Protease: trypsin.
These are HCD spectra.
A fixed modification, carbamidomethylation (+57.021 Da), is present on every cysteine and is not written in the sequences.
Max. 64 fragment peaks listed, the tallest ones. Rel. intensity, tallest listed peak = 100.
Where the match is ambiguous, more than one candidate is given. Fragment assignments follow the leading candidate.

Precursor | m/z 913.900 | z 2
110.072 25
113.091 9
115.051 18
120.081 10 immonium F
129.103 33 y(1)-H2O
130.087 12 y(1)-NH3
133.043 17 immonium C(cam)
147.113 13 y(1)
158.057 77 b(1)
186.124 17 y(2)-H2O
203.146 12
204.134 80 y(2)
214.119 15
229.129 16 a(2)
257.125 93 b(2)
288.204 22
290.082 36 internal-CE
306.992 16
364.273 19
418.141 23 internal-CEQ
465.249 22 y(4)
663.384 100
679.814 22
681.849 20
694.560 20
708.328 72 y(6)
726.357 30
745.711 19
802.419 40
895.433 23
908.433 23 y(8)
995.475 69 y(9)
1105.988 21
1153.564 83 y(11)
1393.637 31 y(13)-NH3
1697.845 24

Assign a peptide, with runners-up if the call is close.
- (carb)-NVCEQGTSTVDQNFGK, very strong

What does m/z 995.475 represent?
Peak at m/z 995.475, assigned y(9): the last 9 residues (STVDQNFGK), charge 1+.

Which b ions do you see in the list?
b1 and b2.

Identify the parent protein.
TP53-binding protein 1 (TP53BP1, Q12888), residues 1176 to 1191.